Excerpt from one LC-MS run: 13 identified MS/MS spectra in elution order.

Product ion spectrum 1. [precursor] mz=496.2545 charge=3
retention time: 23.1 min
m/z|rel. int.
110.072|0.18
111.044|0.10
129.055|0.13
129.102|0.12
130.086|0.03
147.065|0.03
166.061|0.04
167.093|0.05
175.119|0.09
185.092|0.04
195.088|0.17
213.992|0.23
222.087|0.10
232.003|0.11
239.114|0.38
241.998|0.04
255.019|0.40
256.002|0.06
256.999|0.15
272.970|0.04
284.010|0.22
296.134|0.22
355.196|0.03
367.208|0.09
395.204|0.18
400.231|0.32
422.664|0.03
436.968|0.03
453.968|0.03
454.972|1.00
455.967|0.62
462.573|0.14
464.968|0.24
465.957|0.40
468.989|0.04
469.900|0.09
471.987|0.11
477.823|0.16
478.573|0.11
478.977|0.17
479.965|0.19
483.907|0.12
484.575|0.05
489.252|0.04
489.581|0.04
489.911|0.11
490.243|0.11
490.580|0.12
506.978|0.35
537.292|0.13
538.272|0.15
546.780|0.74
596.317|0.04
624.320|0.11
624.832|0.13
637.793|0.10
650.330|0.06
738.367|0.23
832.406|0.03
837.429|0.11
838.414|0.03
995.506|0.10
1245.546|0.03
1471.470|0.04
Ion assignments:
175.12: y1
400.23: y3
537.29: y4
624.32: y5
738.37: y6
837.43: y7
995.51: y9
546.78: y10++
596.32: y11++
624.83: y12++
462.57: y13+++
239.11: b2
296.13: b3
395.20: b4
650.33: b7
489.25: y9-H2O++
538.27: y10-NH3++
367.21: a4
490.24: precursor-H2O+++
490.58: precursor-NH3+++
355.20: internal-VPSA
110.07: H immonium
Peptide call: THGVPSAVNSHPQR
Match confidence: near certain, 99%
Molecular formula: C62H99N23O20; Error: -1.3 ppm; Protein match: Glutamine--fructose-6-phosphate aminotransferase [isomerizing] 2 (GFPT2, O94808); Location: 95-108; Neutral mass: 1485.742 Da

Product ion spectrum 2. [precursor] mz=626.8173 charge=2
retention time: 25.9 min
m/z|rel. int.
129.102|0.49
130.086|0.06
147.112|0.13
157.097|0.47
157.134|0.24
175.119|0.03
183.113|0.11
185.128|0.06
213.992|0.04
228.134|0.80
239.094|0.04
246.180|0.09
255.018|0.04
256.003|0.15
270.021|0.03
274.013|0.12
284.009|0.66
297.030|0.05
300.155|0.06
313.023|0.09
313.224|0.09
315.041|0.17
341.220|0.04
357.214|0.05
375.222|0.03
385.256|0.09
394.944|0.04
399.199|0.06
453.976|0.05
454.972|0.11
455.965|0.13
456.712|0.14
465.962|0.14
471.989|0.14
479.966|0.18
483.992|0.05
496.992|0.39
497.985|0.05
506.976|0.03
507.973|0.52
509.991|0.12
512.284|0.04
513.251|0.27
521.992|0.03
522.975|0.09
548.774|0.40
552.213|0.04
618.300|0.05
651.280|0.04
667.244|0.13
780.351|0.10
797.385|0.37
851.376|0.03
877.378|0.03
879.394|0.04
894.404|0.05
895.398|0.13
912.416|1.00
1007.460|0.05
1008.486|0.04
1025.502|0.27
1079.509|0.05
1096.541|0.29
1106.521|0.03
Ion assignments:
147.11: y1
246.18: y2
375.22: y3
512.28: y4
797.39: y7
399.20: y7++
912.42: y8
456.71: y8++
1025.50: y9
513.25: y9++
1096.54: y10
548.77: y10++
157.10: b2
228.13: b3
341.22: b4
1007.46: b10
1106.52: b11
130.09: y1-NH3
357.21: y3-H2O
780.35: y7-NH3
894.40: y8-H2O
895.40: y8-NH3
1008.49: y9-NH3
1079.51: y10-NH3
129.10: a2
313.22: a4
618.30: precursor-NH3++
157.13: internal-AI-CO
185.13: internal-AI
300.16: internal-AID
Peptide call: GVAIDGNNHEVK
Match confidence: near certain, 99%
Molecular formula: C52H85N17O19; Error: -0.6 ppm; Protein match: Glutamine--fructose-6-phosphate aminotransferase [isomerizing] 2 (GFPT2, O94808); Location: 39-50; Neutral mass: 1251.620 Da

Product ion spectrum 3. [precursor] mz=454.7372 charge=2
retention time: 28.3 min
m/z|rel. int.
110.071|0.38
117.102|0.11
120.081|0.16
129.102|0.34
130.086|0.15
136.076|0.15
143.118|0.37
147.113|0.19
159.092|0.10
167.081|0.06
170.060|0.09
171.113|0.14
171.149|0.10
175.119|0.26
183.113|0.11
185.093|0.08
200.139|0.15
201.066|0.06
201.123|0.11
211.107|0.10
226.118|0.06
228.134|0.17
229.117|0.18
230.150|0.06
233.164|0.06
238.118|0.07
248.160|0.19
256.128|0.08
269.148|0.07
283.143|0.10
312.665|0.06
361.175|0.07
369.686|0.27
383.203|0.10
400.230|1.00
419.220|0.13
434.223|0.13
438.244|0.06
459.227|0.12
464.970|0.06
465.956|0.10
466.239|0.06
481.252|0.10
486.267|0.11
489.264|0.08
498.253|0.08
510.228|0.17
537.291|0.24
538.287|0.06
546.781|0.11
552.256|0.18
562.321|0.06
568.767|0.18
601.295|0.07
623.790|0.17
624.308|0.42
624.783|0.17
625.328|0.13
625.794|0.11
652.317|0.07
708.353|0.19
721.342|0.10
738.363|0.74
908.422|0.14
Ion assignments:
175.12: y1
400.23: y3
537.29: y4
269.15: y4++
312.67: y5++
738.36: y6
369.69: y6++
419.22: y7++
171.11: b2
383.20: y3-NH3
721.34: y6-NH3
361.18: y6-NH3++
143.12: a2
110.07: H immonium
Peptide call: AVNSHPQR
Match confidence: near certain, 99%
Molecular formula: C37H61N15O12; Error: -2.8 ppm; Protein match: Glutamine--fructose-6-phosphate aminotransferase [isomerizing] 2 (GFPT2, O94808); Location: 101-108; Neutral mass: 907.460 Da

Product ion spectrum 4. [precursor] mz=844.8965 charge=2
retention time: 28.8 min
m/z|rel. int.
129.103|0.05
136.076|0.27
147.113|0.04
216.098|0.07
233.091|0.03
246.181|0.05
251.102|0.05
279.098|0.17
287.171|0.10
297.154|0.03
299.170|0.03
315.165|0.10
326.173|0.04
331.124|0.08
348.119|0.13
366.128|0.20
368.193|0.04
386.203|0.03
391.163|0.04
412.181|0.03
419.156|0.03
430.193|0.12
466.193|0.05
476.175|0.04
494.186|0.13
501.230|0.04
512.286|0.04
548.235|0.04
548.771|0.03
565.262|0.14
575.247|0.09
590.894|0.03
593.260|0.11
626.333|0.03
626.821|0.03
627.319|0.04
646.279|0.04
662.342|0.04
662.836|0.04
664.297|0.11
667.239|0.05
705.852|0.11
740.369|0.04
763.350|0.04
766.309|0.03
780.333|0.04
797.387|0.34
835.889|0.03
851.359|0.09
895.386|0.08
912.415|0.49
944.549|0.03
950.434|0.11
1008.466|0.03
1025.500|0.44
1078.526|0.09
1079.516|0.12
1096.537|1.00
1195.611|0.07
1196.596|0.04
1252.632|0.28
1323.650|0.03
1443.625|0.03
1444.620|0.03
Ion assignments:
147.11: y1
246.18: y2
512.29: y4
626.33: y5
740.37: y6
797.39: y7
912.42: y8
1025.50: y9
1096.54: y10
548.77: y10++
1195.61: y11
1252.63: y12
626.82: y12++
1323.65: y13
662.34: y13++
705.85: y14++
279.10: b2
366.13: b3
494.19: b5
593.26: b6
664.30: b7
1443.63: b14
129.10: y1-H2O
895.39: y8-NH3
1008.47: y9-NH3
1078.53: y10-H2O
1079.52: y10-NH3
348.12: b3-H2O
419.16: b4-H2O
476.18: b5-H2O
575.25: b6-H2O
646.28: b7-H2O
251.10: a2
466.19: a5
565.26: a6
835.89: precursor-H2O++
216.10: internal-SAG
299.17: internal-AGVA
315.17: internal-SAGV
331.12: internal-DSAG
136.08: Y immonium
627.32: y12++ isotope
1444.62: b14 isotope
Peptide call: YDSAGVAIDGNNHEVK
Match confidence: near certain, 99%
Molecular formula: C71H109N21O27; Error: -1.0 ppm; Protein match: Glutamine--fructose-6-phosphate aminotransferase [isomerizing] 2 (GFPT2, O94808); Location: 35-50; Neutral mass: 1687.778 Da

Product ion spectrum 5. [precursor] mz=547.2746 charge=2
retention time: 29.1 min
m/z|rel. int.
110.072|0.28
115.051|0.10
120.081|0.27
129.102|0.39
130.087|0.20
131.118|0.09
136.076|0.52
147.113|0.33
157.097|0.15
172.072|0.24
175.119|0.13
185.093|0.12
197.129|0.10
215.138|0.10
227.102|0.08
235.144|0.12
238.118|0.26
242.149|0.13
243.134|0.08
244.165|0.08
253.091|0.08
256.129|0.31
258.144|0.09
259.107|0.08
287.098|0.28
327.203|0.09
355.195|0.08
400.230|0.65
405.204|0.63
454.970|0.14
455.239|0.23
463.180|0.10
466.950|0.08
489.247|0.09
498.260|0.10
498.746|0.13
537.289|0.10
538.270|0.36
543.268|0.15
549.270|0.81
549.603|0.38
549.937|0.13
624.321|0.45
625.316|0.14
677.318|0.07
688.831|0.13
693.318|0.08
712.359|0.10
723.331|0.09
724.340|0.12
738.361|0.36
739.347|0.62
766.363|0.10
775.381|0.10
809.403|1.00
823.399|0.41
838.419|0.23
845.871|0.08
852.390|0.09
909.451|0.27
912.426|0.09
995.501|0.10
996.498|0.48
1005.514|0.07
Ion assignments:
175.12: y1
400.23: y3
537.29: y4
624.32: y5
739.35: y6
838.42: y7
909.45: y8
996.50: y9
498.75: y9++
185.09: b2
256.13: b3
355.20: b4
238.12: b3-H2O
157.10: a2
327.20: a4
538.27: precursor-H2O++
258.14: internal-SAV
110.07: H immonium
Peptide call: PSAVN(+0.98)SHPQR
Match confidence: near certain, 99%
Molecular formula: C45H72N16O16; Error: +3.1 ppm; Protein match: Glutamine--fructose-6-phosphate aminotransferase [isomerizing] 2 (GFPT2, O94808); Location: 99-108; Neutral mass: 1092.535 Da

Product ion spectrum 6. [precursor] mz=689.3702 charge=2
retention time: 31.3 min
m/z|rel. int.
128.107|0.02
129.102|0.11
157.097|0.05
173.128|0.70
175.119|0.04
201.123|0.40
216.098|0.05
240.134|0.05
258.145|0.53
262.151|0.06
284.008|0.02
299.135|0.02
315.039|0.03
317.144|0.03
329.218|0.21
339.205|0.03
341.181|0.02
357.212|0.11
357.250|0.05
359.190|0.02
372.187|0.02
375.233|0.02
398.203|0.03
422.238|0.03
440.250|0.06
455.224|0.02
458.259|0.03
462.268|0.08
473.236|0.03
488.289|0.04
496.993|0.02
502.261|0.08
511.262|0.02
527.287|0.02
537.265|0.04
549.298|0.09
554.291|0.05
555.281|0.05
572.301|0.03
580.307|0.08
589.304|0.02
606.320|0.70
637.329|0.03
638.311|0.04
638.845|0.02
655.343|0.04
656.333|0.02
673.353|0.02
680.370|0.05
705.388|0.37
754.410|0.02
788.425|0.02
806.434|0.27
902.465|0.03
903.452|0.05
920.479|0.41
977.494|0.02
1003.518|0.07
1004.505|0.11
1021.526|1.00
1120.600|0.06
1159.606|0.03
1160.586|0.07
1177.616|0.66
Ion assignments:
175.12: y1
262.15: y2
375.23: y3
462.27: y4
549.30: y5
606.32: y6
705.39: y7
806.43: y8
920.48: y9
1021.53: y10
511.26: y10++
1120.60: y11
1177.62: y12
589.30: y12++
638.85: y13++
201.12: b2
258.15: b3
357.21: b4
458.26: b5
572.30: b6
673.35: b7
788.43: y8-H2O
902.47: y9-H2O
903.45: y9-NH3
1004.51: y10-NH3
502.26: y10-H2O++
1159.61: y12-H2O
1160.59: y12-NH3
580.31: y12-H2O++
240.13: b3-H2O
339.21: b4-H2O
440.25: b5-H2O
554.29: b6-H2O
555.28: b6-NH3
655.34: b7-H2O
656.33: b7-NH3
754.41: b8-H2O
173.13: a2
329.22: a4
680.37: precursor-H2O++
129.10: internal-VG-CO
157.10: internal-VG
216.10: internal-TN
299.14: internal-TNT-H2O
317.14: internal-TNT
372.19: internal-GVTN
Peptide call: TVGVTNTVGSSISR
Match confidence: near certain, 99%
Molecular formula: C56H100N18O22; Error: -0.1 ppm; Protein match: Glutamine--fructose-6-phosphate aminotransferase [isomerizing] 2 (GFPT2, O94808); Location: 444-457; Neutral mass: 1376.726 Da

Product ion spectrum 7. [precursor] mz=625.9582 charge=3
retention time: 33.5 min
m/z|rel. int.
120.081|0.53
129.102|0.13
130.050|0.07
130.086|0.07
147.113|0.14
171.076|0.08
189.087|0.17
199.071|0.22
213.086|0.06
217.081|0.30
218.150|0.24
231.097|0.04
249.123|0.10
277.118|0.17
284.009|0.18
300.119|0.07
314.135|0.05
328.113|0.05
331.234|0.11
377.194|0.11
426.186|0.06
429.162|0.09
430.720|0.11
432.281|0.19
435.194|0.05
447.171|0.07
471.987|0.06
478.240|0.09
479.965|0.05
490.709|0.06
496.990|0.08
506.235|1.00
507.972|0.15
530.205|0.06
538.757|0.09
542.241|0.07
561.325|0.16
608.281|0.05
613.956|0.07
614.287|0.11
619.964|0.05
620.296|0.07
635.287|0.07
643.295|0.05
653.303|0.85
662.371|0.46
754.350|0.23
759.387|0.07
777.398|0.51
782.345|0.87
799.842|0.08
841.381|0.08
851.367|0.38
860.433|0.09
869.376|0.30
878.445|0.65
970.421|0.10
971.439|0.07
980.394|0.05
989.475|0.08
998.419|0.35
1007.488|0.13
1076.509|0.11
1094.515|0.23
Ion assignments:
147.11: y1
218.15: y2
331.23: y3
432.28: y4
561.33: y5
662.37: y6
777.40: y7
878.45: y8
1007.49: y9
1094.52: y10
129.10: y1-H2O
130.09: y1-NH3
759.39: y7-H2O
860.43: y8-H2O
430.72: y8-H2O++
989.48: y9-H2O
1076.51: y10-H2O
538.76: y10-H2O++
635.29: b5-H2O
426.19: b7-H2O++
980.39: b8-H2O
189.09: internal-ES-CO
199.07: internal-ES-H2O
213.09: internal-ET-H2O
217.08: internal-ES
231.10: internal-ET
249.12: internal-FE-CO
277.12: internal-FE
447.17: internal-ESET
120.08: F immonium
Peptide call: (+42.01)-KGYDFESETDTETIAK
Match confidence: very likely, 90%
Molecular formula: C81H122N18O33; Error: +5.6 ppm; Protein match: Glutamine--fructose-6-phosphate aminotransferase [isomerizing] 1 (GFPT1, Q06210); Location: 139-154; Neutral mass: 1874.853 Da

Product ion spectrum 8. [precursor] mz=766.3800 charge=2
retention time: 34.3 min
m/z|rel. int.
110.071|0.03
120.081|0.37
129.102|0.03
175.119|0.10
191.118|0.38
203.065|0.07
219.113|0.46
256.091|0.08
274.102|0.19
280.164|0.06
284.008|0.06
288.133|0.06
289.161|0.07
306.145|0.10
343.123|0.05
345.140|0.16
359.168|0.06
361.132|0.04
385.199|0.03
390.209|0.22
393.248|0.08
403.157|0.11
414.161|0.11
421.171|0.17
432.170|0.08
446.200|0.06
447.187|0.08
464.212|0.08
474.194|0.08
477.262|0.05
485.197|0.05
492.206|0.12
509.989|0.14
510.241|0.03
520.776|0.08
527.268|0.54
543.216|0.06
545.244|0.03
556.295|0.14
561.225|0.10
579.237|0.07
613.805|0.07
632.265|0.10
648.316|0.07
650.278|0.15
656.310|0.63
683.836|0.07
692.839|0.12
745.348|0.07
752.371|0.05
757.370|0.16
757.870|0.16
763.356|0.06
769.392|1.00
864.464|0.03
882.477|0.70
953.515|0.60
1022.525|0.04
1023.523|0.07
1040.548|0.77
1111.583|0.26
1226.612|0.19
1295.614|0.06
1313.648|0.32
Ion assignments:
175.12: y1
289.16: y2
390.21: y3
527.27: y4
656.31: y5
769.39: y6
882.48: y7
953.52: y8
477.26: y8++
1040.55: y9
520.78: y9++
1111.58: y10
556.30: y10++
1226.61: y11
613.81: y11++
1313.65: y12
692.84: y13++
219.11: b2
306.15: b3
421.17: b4
492.21: b5
579.24: b6
650.28: b7
763.36: b8
510.24: y4-NH3
752.37: y6-NH3
864.46: y7-H2O
1022.53: y9-H2O
1023.52: y9-NH3
648.32: y12-H2O++
683.84: y13-H2O++
288.13: b3-H2O
403.16: b4-H2O
474.19: b5-H2O
561.23: b6-H2O
632.27: b7-H2O
745.35: b8-H2O
191.12: a2
464.21: a5
757.37: precursor-H2O++
757.87: precursor-NH3++
203.07: internal-SD
256.09: internal-ASD-H2O
274.10: internal-ASD
345.14: internal-ASDA
361.13: internal-SDAS
110.07: H immonium
120.08: F immonium
Peptide call: FASDASAIIEHTNR
Match confidence: near certain, 99%
Molecular formula: C65H102N20O23; Error: +1.8 ppm; Protein match: Glutamine--fructose-6-phosphate aminotransferase [isomerizing] 2 (GFPT2, O94808); Location: 260-273; Neutral mass: 1530.745 Da

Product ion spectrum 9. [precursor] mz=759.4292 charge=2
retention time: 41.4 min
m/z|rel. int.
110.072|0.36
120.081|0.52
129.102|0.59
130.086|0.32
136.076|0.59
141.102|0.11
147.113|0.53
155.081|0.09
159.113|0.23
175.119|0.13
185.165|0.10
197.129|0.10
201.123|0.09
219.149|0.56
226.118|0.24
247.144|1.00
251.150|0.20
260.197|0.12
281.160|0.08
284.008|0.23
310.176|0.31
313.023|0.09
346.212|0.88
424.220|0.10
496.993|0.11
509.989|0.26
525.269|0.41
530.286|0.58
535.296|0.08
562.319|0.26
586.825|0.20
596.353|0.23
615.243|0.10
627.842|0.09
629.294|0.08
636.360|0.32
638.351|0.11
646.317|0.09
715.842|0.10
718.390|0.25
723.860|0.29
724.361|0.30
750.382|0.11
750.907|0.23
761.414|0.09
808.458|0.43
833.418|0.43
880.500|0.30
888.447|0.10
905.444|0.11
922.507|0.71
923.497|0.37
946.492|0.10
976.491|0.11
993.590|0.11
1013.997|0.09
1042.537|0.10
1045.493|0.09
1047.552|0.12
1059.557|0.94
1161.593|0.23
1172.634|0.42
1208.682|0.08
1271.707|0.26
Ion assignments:
147.11: y1
310.18: y2
424.22: y3
525.27: y4
638.35: y5
808.46: y7
922.51: y8
1059.56: y9
530.29: y9++
1172.63: y10
586.83: y10++
1271.71: y11
636.36: y11++
247.14: b2
346.21: b3
596.35: b5
880.50: b8
993.59: b9
1208.68: b11
129.10: y1-H2O
130.09: y1-NH3
1042.54: y9-NH3
627.84: y11-NH3++
219.15: a2
750.91: precursor-NH3++
251.15: internal-IH
110.07: H immonium
120.08: F immonium
136.08: Y immonium
Peptide call: FVVIHNGIITNYK
Match confidence: near certain, 99%
Molecular formula: C72H112N18O18; Error: +2.4 ppm; Protein match: Glutamine--fructose-6-phosphate aminotransferase [isomerizing] 2 (GFPT2, O94808); Location: 115-127; Neutral mass: 1516.844 Da

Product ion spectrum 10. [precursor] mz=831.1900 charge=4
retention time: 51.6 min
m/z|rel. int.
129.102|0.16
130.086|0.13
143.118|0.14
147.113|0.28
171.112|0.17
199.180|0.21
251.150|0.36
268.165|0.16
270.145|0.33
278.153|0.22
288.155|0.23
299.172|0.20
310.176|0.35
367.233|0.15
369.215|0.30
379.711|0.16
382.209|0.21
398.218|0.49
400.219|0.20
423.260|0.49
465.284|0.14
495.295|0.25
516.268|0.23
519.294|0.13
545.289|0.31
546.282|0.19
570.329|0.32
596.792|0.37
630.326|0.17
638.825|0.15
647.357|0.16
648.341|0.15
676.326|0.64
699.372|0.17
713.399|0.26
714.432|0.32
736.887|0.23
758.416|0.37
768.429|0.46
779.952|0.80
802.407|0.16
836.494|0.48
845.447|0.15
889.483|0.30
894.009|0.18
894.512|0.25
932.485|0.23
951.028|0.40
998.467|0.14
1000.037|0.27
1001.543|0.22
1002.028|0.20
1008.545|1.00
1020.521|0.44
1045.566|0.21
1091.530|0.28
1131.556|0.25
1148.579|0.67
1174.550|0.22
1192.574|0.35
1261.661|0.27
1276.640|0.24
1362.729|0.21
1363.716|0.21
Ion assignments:
147.11: y1
278.15: y2
519.29: y4
647.36: y5
889.48: y7
1020.52: y8
1148.58: y9
1261.66: y10
1362.73: y11
398.22: b10+++
129.10: y1-H2O
130.09: y1-NH3
630.33: y5-NH3
1131.56: y9-NH3
736.89: y12-H2O++
Peptide call: (+42.01)-IHRVKRSASDDPSRAIQTLQMELQQIMK
Match confidence: very likely, 90%
Molecular formula: C140H241N45O44S2; Error: -4.1 ppm; Protein match: Glutamine--fructose-6-phosphate aminotransferase [isomerizing] 2 (GFPT2, O94808); Location: 292-319; Neutral mass: 3320.731 Da

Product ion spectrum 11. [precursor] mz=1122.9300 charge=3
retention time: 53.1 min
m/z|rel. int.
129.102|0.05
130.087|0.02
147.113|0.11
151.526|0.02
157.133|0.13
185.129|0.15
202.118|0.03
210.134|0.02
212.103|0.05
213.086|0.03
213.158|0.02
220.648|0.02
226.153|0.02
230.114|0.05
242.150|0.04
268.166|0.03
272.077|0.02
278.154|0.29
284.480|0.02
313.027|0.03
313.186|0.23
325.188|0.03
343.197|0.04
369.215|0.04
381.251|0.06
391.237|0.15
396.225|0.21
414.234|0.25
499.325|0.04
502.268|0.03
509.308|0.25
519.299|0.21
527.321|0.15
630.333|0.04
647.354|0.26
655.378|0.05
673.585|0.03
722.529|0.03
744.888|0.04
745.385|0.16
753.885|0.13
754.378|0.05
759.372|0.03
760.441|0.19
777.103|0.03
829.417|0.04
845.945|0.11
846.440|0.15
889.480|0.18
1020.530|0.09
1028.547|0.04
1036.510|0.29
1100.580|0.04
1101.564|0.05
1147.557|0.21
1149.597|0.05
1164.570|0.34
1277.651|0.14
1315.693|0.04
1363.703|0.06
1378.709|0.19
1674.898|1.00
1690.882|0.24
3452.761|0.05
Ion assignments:
147.11: y1
278.15: y2
391.24: y3
519.30: y4
647.35: y5
760.44: y6
889.48: y7
1020.53: y8
1674.90: y14
129.10: y1-H2O
130.09: y1-NH3
502.27: y4-NH3
630.33: y5-NH3
1378.71: y24-H2O++
509.31: b9-H2O++
157.13: internal-AI-CO
185.13: internal-AI
202.12: internal-QT-CO
212.10: internal-QT-H2O
213.09: internal-DP
230.11: internal-QT
242.15: internal-IQ
313.19: internal-AIQ
325.19: internal-IQT-H2O
343.20: internal-IQT
414.23: internal-AIQT
Peptide call: SIHRVKRSASDDPSRAIQTLQMELQQIMK
Match confidence: very likely, 90%
Molecular formula: C141H244N46O45S2; Error: +0.6 ppm; Protein match: Glutamine--fructose-6-phosphate aminotransferase [isomerizing] 2 (GFPT2, O94808); Location: 291-319; Neutral mass: 3365.768 Da

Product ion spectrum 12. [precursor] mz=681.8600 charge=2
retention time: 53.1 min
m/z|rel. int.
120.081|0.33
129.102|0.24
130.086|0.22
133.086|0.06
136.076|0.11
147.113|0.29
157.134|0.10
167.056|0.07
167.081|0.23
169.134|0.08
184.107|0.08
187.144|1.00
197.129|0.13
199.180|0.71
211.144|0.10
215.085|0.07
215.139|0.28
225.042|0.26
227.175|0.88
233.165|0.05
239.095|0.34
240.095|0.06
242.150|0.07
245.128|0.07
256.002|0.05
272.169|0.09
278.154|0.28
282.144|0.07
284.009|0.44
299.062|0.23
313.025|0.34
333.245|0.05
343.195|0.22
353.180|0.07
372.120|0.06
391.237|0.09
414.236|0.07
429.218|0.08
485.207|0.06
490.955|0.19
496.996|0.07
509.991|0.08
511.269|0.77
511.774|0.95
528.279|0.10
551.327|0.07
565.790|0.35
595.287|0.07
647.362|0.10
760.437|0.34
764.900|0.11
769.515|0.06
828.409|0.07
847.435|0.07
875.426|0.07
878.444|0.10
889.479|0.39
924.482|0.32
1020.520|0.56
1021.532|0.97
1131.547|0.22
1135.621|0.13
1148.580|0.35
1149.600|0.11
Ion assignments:
147.11: y1
278.15: y2
391.24: y3
760.44: y6
889.48: y7
1020.52: y8
1148.58: y9
215.14: b2
343.20: b3
129.10: y1-H2O
130.09: y1-NH3
1131.55: y9-NH3
565.79: y9-H2O++
197.13: b2-H2O
187.14: a2
Peptide call: TLQMELQQIMK
Match confidence: near certain, 99%
Molecular formula: C58H103N15O18S2; Error: +0.6 ppm; Neutral mass: 1361.705 Da

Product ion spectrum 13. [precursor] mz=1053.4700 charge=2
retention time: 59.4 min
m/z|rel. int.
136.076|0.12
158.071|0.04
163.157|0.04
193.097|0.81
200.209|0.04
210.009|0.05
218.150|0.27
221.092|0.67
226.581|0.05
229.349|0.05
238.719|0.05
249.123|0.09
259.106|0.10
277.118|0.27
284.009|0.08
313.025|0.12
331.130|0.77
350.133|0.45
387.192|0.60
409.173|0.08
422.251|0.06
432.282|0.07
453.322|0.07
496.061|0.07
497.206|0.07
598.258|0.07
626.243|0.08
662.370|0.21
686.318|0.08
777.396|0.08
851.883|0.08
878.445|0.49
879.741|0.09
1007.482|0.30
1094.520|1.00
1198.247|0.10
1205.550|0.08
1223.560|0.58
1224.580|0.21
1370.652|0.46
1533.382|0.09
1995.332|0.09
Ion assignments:
218.15: y2
432.28: y4
662.37: y6
777.40: y7
878.45: y8
1007.48: y9
1094.52: y10
1223.56: y11
1370.65: y12
387.19: b3
1205.55: y11-H2O
851.88: y15-NH3++
193.10: internal-GY-CO
221.09: internal-GY
249.12: internal-EF-CO
259.11: internal-EF-H2O
277.12: internal-EF
350.13: internal-GYE
497.21: internal-GYEF
136.08: Y immonium
Peptide call: (+42.01)-ESKGYEFESETDTETIAK
Match confidence: near certain, 98%
Molecular formula: C90H136N20O38; Error: -3.3 ppm; Protein match: Glutamine--fructose-6-phosphate aminotransferase [isomerizing] 2 (GFPT2, O94808); Location: 134-151; Neutral mass: 2104.925 Da

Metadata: Sample species: Homo sapiens. Fragmented using HCD.